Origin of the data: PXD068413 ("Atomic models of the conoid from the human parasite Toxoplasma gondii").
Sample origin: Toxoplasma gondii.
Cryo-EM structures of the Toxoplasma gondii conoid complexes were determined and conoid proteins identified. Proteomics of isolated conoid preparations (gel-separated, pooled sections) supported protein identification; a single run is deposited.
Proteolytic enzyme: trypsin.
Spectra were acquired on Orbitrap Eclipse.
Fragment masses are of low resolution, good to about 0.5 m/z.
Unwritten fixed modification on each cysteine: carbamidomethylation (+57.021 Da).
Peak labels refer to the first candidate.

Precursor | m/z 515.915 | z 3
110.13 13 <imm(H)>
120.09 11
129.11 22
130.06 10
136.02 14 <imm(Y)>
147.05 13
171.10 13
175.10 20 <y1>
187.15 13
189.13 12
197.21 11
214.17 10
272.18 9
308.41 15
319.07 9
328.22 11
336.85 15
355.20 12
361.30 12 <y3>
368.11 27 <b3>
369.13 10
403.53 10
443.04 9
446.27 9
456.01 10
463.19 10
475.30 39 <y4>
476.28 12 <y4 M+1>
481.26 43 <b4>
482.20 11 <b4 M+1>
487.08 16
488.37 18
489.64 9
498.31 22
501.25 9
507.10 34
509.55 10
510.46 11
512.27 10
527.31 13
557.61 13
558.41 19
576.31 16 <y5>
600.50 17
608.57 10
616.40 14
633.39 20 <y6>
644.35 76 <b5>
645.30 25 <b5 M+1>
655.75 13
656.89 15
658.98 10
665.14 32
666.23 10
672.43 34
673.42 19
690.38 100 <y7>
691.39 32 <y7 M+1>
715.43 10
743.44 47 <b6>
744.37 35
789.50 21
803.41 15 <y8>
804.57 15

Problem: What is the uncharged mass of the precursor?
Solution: A neutral mass of 1544.723 Da follows from (m/z − 1.00728) × 3.

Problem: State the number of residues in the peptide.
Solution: Residues: 14.

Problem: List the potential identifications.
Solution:
1. DDHLYVLGGTNGER [99%]

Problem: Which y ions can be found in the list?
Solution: y1, y3, y4, y5, y6, y7 and y8.

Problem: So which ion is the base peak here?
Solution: It is y7 at m/z 690.38: the last 7 residues (GGTNGER), charge 1+.

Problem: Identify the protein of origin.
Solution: Kelch repeat and K+ channel tetramerisation domain containing protein (TGME49_262150, S8F4L7), residues 676 to 689.